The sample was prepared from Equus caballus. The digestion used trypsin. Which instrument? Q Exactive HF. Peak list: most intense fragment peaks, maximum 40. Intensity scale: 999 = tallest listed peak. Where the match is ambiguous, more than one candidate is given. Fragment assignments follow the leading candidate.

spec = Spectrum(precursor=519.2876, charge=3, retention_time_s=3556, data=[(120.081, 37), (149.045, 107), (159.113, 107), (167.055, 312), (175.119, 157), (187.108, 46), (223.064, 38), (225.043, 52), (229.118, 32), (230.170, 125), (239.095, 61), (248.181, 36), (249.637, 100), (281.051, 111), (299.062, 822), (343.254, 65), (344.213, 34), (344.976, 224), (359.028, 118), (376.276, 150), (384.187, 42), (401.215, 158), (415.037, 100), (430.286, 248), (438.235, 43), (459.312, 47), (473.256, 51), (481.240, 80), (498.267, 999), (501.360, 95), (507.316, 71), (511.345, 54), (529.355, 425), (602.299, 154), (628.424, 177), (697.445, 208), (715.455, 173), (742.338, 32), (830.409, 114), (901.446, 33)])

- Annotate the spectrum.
  SV-CO internal = 159.113, y1 = 175.119, SV internal = 187.108, VE internal = 229.118, cleaved tag = 230.170, y4^2 = 249.637, b1 = 343.254, y3-NH3 = 384.187, y3 = 401.215, b2 = 430.286, y4-NH3 = 481.240, y4 = 498.267, a3 = 501.360, b3-H2O = 511.345, b3 = 529.355, b4 = 628.424, b5-H2O = 697.445, b5 = 715.455, y6 = 742.338

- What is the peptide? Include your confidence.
  (tmt)-LSVVSVEDPPER [99%]